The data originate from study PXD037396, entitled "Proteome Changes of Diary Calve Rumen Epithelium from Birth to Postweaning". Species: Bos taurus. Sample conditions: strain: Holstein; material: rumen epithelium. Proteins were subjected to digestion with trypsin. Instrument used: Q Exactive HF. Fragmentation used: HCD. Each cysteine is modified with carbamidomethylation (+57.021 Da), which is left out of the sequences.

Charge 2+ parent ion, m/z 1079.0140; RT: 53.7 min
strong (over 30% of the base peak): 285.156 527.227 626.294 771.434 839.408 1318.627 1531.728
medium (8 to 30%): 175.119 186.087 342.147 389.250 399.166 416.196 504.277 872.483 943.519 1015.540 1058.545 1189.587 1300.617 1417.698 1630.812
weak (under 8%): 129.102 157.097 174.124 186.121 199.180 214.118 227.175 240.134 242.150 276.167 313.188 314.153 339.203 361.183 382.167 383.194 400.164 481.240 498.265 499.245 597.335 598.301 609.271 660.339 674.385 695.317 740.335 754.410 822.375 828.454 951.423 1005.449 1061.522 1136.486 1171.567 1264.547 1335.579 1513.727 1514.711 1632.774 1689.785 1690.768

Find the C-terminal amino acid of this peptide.
Arginine, symbol R.

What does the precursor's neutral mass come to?
Evaluating 2 × (m/z − 1.00728) gives 2156.013 Da.

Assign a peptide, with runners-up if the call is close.
[Gln->pyro-Glu]-QMVGQVNVEMDATPGIDLTR
Confidence: 99%

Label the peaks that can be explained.
  129.102 internal VG-CO
  157.097 internal VG
  175.119 y1
  186.087 internal GQ
  214.118 internal VN
  276.167 y2
  285.156 internal VGQ
  313.188 internal VNV
  314.153 a3
  342.147 b3
  383.194 internal PGID
  389.250 y3
  399.166 b4
  416.196 internal MVGQ
  504.277 y4
  527.227 b5
  598.301 a6
  609.271 b6-NH3
  626.294 b6
  674.385 y6
  740.335 b7
  754.410 y7-NH3
  771.434 y7
  822.375 b8-NH3
  839.408 b8
  872.483 y8
  943.519 y9
  951.423 b9-NH3
  1058.545 y10
  1171.567 y11-H2O
  1189.587 y11
  1300.617 y12-H2O
  1318.627 y12
  1417.698 y13
  1513.727 y14-H2O
  1514.711 y14-NH3
  1531.728 y14
  1630.812 y15

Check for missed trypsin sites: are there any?
Zero missed sites.

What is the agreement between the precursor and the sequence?
The calculated m/z comes out at 1079.0194, for an error of -5.0 ppm.

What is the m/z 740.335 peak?
Assignment for m/z 740.335: b7, i.e. the first 7 residues (QMVGQVN), charge 1+.

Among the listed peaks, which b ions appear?
b3, b4, b5, b6, b7 and b8.